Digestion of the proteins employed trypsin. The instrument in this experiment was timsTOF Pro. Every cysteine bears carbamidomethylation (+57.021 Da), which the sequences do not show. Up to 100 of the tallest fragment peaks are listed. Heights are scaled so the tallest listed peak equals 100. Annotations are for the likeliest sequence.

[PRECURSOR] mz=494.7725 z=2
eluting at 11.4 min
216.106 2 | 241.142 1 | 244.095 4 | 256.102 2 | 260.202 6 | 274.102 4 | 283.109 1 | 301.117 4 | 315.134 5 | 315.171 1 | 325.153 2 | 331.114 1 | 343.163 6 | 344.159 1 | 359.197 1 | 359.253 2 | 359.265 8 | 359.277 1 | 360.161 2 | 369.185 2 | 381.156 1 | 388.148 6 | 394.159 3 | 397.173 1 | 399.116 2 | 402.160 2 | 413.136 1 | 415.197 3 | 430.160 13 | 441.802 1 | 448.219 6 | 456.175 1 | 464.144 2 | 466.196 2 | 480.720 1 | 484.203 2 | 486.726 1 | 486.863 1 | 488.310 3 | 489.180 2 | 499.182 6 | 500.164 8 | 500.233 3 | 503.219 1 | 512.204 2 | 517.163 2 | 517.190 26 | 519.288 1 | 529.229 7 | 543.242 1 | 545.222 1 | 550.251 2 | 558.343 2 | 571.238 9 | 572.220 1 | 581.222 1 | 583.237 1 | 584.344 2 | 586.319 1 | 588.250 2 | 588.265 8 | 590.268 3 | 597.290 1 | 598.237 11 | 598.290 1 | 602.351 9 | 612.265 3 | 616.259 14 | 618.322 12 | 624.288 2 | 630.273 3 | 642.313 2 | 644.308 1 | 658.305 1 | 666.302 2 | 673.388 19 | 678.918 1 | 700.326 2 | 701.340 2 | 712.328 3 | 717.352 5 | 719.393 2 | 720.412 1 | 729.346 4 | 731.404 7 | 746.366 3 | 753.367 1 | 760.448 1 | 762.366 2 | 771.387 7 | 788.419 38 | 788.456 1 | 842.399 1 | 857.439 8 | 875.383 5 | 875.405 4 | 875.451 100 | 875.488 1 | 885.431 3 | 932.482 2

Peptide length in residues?
Residues: 9.

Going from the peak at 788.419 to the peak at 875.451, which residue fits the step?
Taking the difference yields 87.032, in agreement with serine (S), residue mass 87.032.

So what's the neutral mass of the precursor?
987.530 Da, i.e. (m/z − 1.00728) × 2.

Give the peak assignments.
260.202 (y2 +IK); 359.265 (y3 +V); 488.310 (y4 +E); 602.351 (y5 +N); 673.388 (y6 +A); 788.419 (y7 +D); 875.451 (y8 +S); 630.273 (b6); 729.346 (b7 +V); 584.344 (y5-H2O); 771.387 (y7-NH3); 857.439 (y8-H2O); 484.203 (b5-NH3); 612.265 (b6-H2O); 712.328 (b7-NH3); 244.095 (int. NE); 274.102 (int. SDA); 301.117 (int. DAN); 315.134 (int. ANE); 325.153 (int. NEV-H2O); 343.163 (int. NEV); 388.148 (int. SDAN); 430.160 (int. DANE)

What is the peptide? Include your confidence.
ISDANEVIK
ID confidence: secure, 99%

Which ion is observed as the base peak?
The identity of the m/z 875.451 peak is y8: the last 8 residues (SDANEVIK), charge 1+.

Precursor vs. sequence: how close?
The theoretical value, m/z 494.7691, yields a relative error of +6.8 ppm.